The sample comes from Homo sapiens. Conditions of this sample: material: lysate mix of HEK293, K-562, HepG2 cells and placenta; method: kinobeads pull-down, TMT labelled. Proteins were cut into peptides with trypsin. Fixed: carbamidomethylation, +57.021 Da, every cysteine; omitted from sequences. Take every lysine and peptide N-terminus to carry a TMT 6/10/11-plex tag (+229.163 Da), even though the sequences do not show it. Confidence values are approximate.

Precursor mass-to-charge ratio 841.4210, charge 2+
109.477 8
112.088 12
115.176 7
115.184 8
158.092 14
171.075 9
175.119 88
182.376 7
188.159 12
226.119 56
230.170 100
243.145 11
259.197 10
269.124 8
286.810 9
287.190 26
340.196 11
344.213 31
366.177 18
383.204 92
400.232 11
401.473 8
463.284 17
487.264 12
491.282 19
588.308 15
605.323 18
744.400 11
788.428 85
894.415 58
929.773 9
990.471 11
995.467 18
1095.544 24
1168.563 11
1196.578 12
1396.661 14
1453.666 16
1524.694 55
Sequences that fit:
#1 GGFNSSDTVTSPQR	0.99
Modified residues: only the fixed ones
Molecular formula: C67[13C]4H113N20[15N]O26
Intensity explained: 72%
Source protein: Proto-oncogene tyrosine-protein kinase Src (SRC, P12931)
Observed mass: 1680.827 Da
Fragment assignments: 230.170 -> whole tag; 383.204 -> y3-NH3; 175.119 -> y1; 788.428 -> y7; 894.415 -> b7; 226.119 -> int PQ; 344.213 -> b2; 287.190 -> b1; 491.282 -> b3; 995.467 -> b8; 605.323 -> b4; 463.284 -> a3; 588.308 -> y5; 158.092 -> y1-NH3; 487.264 -> y4; 112.088 -> imm. R-NH3; 990.471 -> y9; 400.232 -> y3; 259.197 -> a1